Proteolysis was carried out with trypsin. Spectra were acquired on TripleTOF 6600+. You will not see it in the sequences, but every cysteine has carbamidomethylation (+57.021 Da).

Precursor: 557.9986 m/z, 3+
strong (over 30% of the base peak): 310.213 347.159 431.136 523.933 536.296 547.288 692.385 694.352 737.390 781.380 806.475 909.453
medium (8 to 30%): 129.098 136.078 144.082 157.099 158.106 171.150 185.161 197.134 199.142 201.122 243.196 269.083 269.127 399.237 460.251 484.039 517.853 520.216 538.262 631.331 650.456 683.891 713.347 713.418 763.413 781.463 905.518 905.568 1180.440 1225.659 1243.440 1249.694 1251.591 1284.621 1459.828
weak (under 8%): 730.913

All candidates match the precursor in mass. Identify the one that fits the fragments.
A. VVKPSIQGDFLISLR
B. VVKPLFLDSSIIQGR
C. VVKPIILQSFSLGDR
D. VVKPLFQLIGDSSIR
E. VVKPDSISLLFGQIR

Which one? C, VVKPIILQSFSLGDR.

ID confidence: 99%
Annotated peaks:
| m/z | ion |
|---|---|
| 171.150 | a(2) |
| 199.142 | b(2) |
| 310.213 | b(3)-NH3 |
| 460.251 | y(4) |
| 547.288 | y(5) |
| 650.456 | b(6) |
| 694.352 | y(6) |
| 781.380 | y(7) |
| 909.453 | y(8) |